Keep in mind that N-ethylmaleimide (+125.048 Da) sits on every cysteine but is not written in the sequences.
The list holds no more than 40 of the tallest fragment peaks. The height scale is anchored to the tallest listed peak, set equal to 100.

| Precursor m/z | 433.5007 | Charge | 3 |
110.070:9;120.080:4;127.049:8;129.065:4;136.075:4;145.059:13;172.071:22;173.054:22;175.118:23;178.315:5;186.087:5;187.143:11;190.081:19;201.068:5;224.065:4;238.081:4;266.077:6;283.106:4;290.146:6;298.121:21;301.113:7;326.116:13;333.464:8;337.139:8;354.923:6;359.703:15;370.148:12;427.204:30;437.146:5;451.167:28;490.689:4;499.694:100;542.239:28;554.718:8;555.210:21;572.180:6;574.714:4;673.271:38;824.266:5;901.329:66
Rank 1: DGQPCMDHDR 99%
Theoretical neutral mass: 1297.4816 Da
Mass error: -1.0 ppm
Intensity explained: 77%
Cleavages seen: 8 of 9
Assigned peaks: y1 175.12 | y2 290.15 | y3 427.20 | y4 542.24 | y5 673.27 | y5(2+) 337.14 | y6 901.33 | y6(2+) 451.17 | y7(2+) 499.69 | y7(3+) 333.46 | b2 173.05 | b3 301.11 | y7-H2O(2+) 490.69 | y8-H2O(2+) 554.72 | y8-NH3(2+) 555.21 | b3-H2O 283.11 | a2 145.06 | internal-GQ 186.09 | internal-PC-CO 298.12 | internal-PC 326.12 | internal-PCMD 572.18 | internal-PCMDHD 824.27 | Imm-H 110.07

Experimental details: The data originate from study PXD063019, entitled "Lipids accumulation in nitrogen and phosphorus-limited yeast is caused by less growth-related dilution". Organisms in this study: Yarrowia lipolytica and Rhodotorula toruloides. Conditions of this sample: strain: IFO0880; material: cells; method: label-free data-dependent acquisition, Orbitrap Fusion Lumos. Digestion protease: trypsin. These are HCD spectra.